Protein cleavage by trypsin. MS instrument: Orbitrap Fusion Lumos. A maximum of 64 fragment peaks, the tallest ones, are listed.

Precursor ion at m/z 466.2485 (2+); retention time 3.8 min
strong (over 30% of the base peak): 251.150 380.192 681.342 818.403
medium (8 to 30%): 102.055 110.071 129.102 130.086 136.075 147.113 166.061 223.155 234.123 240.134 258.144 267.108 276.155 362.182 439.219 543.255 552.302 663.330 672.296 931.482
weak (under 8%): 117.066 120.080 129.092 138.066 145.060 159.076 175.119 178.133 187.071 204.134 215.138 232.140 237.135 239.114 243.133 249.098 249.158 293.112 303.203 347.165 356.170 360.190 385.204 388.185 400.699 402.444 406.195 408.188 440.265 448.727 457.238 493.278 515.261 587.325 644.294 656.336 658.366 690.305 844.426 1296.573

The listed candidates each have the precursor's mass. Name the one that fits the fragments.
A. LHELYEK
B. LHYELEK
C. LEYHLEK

(A)

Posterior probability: 0.99
Peak annotations: 102.055: Imm-E; 110.071: Imm-H; 129.102: y1-H2O+; 130.086: y1-NH3+; 136.075: Imm-Y; 147.113: y1+; 215.138: internal EL-CO; 223.155: a2+; 239.114: internal HE-CO; 243.133: internal EL; 249.098: internal HE-H2O; 251.150: b2+; 258.144: y2-H2O+; 267.108: internal HE; 276.155: y2+; 293.112: internal YE; 362.182: b3-H2O+; 380.192: b3+; 388.185: internal ELY-H2O; 400.699: y6-H2O++; 406.195: internal ELY; 439.219: y3+; 457.238: precursor-H2O++; 493.278: b4+; 543.255: internal HELY; 552.302: y4+; 656.336: b5+; 663.330: y5-H2O+; 681.342: y5+; 818.403: y6+; 931.482: precursor+